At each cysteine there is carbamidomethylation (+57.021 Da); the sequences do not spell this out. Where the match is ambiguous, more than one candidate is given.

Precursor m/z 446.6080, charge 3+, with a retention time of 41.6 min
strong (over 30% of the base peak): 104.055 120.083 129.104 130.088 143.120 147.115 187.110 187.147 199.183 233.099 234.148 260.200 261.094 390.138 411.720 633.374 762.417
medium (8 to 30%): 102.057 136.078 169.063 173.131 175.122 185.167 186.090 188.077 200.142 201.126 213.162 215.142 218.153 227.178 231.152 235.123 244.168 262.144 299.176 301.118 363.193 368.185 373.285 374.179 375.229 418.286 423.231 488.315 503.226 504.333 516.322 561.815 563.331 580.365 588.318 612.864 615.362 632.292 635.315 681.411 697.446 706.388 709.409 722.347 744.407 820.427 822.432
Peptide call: LVRPNELANLAK
Probability: 99%
Alternatives: none close
Modified residues: none; Precursor error: +14.5 ppm; Backbone bonds with an ion: 7 of 11; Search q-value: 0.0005; Protein match: ATP-binding protein (MX635_10165, A0AAW8RF77); Location: 292-303; Taxon: Carnobacterium divergens; Residues whose order the peaks leave open: R3-N5, A8-L10
Peak identities: 102.06 (Imm-E), 129.10 (y1-H2O), 130.09 (y1-NH3), 147.12 (y1), 185.17 (a2), 200.14 (y2-H2O), 201.13 (y2-NH3), 213.16 (b2), 218.15 (y2), 516.32 (y5), 563.33 (y10²⁺), 580.37 (b5), 612.86 (y11²⁺), 681.41 (a6), 709.41 (b6)

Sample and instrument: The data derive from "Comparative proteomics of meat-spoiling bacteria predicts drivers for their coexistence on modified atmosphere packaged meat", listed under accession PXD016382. Sample details: material: bacterial cells; medium: meat simulation medium; time: exponential growth phase. enzyme=trypsin. Recorded with HCD fragmentation (instrument: Q Exactive HF-X).